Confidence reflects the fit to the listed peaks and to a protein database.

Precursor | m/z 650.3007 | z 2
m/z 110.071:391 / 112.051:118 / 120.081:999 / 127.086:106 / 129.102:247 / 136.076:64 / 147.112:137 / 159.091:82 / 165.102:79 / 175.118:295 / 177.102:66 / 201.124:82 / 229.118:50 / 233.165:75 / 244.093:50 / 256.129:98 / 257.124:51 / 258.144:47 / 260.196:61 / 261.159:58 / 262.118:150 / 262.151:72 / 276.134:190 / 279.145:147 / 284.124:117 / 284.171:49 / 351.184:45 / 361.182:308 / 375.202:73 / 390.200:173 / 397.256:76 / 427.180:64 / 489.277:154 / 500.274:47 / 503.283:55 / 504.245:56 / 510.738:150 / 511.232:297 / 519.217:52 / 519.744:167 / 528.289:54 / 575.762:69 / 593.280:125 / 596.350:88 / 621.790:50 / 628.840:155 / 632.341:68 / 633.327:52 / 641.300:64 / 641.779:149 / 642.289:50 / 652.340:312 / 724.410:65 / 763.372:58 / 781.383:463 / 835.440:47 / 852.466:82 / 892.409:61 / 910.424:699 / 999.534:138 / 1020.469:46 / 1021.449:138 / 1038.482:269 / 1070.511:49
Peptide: GGFQEEYKGER
ID confidence: 0.99
Precursor neutral mass: 1298.587 Da
Order not shown by the fragments: G9-E10
Peak identities: 120.08 = immonium F, 910.42 = y7, 781.38 = y6, 652.34 = y5, 361.18 = y3, 511.23 = y8-NH3^2+, 175.12 = y1, 1038.48 = y8, 276.13 = int. FQ, 519.74 = y8^2+, 489.28 = y4, 510.74 = y8-H2O^2+, 262.12 = b3, 1021.45 = y8-NH3, 593.28 = y9^2+, 641.30 = parent-H2O^2+, 136.08 = immonium Y, 892.41 = y7-H2O, 763.37 = y6-H2O, 519.22 = b5, 621.79 = y10^2+, 1020.47 = y8-H2O

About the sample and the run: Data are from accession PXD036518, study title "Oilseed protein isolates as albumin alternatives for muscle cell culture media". The study tests bulk oilseed protein isolates from rapeseed, cottonseed and soybean as cheap replacements for recombinant albumin in serum-free media for bovine muscle stem cells. The isolates were characterized by shotgun proteomics to relate their protein composition to their function in culture. Recorded for this sample: organism: Brassica napus; material: rapeseed protein isolate; extract: alkaline extraction, acid precipitation, soluble at pH 7.2, ultrafiltration 3 kDa. Protease: trypsin. Note that the data were acquired on Orbitrap Exploris 480 with HCD fragmentation.